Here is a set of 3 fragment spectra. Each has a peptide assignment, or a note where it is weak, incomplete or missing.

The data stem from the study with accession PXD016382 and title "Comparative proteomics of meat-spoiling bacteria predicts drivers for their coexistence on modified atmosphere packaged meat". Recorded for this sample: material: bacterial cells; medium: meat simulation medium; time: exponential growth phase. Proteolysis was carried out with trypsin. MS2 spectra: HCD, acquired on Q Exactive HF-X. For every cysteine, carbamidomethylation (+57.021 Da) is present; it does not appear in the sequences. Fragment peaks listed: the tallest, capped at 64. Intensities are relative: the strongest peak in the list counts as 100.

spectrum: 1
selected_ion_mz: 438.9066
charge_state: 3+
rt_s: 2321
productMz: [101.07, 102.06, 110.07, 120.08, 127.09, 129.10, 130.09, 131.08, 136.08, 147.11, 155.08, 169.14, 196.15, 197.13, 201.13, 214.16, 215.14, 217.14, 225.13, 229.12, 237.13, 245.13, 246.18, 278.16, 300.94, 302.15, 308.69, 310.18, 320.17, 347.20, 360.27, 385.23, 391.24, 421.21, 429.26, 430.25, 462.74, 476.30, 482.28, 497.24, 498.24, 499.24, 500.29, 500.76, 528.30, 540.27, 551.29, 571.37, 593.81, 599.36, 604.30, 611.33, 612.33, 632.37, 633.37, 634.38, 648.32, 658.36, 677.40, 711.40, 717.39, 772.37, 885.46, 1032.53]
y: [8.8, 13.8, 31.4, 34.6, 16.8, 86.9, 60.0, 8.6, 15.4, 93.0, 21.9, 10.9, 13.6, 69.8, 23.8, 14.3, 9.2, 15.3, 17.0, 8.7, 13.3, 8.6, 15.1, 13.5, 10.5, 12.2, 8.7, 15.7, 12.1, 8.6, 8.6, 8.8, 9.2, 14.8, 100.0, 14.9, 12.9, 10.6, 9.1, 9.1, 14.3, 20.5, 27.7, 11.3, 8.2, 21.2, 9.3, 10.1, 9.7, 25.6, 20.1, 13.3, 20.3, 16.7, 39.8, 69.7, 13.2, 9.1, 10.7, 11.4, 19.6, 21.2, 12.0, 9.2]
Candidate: KGPFIDEHLMK
How sure: confident, 99%
Next best: -
Organism: Carnobacterium divergens
Assignments: [(147.11, "y1 +K"), (278.16, "y2 +M"), (391.24, "y3 +L"), (528.30, "y4 +H"), (772.37, "y6 +DE"), (885.46, "y7 +I"), (1032.53, "y8 +F"), (593.81, "y10(2+) +GP"), (430.25, "b4"), (658.36, "b6 +ID"), (462.74, "b8(2+) +EH"), (129.10, "y1-18"), (130.09, "y1-17"), (320.17, "y5-18(2+)"), (302.15, "GPF internal"), (102.06, "imm(E)"), (110.07, "imm(H)"), (120.08, "imm(F)")]

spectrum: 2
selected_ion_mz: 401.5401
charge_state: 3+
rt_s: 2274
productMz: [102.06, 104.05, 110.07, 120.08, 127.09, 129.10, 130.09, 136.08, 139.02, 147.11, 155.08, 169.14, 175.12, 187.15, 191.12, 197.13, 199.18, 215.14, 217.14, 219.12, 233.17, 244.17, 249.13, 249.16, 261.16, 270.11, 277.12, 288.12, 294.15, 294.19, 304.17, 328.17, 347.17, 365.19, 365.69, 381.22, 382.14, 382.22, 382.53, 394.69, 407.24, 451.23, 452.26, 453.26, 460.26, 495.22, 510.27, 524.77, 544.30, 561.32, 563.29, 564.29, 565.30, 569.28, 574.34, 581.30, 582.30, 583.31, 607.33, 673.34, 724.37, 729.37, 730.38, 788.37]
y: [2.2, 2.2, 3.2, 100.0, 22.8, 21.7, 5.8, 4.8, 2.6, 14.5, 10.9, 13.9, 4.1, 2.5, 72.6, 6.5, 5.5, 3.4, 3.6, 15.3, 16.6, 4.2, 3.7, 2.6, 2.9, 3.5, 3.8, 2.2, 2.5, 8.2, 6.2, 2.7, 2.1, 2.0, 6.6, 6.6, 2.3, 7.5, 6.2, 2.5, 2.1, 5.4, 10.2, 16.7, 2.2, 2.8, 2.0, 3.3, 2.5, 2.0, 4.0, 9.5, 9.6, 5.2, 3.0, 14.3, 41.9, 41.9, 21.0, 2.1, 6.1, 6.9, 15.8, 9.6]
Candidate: GPFIDEHLM[Oxidation]K
How sure: confident, 99%
Next best: -
Organism: Carnobacterium divergens
Assignments: [(147.11, "y1 +K"), (294.15, "y2 +M[Oxidation]"), (544.30, "y4 +HL"), (673.34, "y5 +E"), (788.37, "y6 +D"), (394.69, "y6(2+)"), (451.23, "y7(2+) +I"), (524.77, "y8(2+) +F"), (382.53, "y9(3+) +P"), (155.08, "b2 +GP"), (129.10, "y1-18"), (130.09, "y1-17"), (277.12, "y2-17"), (328.17, "y5-18(2+)"), (724.37, "y6-64"), (564.29, "y9-18(2+)"), (127.09, "a2"), (382.14, "DEH internal"), (102.06, "imm(E)"), (104.05, "imm(M)"), (110.07, "imm(H)"), (120.08, "imm(F)")]

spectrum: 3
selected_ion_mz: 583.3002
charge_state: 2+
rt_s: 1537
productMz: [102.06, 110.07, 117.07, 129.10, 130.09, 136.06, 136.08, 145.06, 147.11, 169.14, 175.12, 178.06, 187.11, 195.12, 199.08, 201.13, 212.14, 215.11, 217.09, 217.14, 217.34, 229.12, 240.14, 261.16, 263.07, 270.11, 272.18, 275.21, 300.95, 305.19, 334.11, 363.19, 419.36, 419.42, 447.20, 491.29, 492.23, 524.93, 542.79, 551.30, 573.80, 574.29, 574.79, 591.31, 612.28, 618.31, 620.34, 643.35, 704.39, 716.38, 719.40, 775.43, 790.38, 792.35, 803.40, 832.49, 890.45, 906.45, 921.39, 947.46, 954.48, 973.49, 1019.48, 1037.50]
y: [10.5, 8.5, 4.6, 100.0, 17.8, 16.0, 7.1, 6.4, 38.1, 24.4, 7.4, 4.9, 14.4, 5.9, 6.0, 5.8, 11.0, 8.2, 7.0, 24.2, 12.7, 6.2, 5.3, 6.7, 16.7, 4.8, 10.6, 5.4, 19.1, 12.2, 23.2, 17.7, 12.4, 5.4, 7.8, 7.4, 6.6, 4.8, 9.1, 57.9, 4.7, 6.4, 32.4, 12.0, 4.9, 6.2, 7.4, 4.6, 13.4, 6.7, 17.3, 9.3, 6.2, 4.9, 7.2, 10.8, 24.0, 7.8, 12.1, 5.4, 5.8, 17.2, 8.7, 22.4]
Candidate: KM[Oxidation]DALVESEK
How sure: tentative, 60%
Next best: M[Oxidation]DALVESEKK - tentative, 40%
Assignments under the best match: [(147.11, "y1 +K"), (363.19, "y3 +SE"), (492.23, "y4 +E"), (591.31, "y5 +V"), (704.39, "y6 +L"), (775.43, "y7 +A"), (890.45, "y8 +D"), (1037.50, "y9 +M[Oxidation]"), (803.40, "b7"), (1019.48, "b9 +SE"), (129.10, "y1-18"), (130.09, "y1-17"), (212.14, "b2-64"), (551.30, "p-64(2+)"), (574.29, "p-18(2+)"), (574.79, "p-17(2+)"), (334.11, "M[Oxidation]DA internal"), (102.06, "imm(E)")]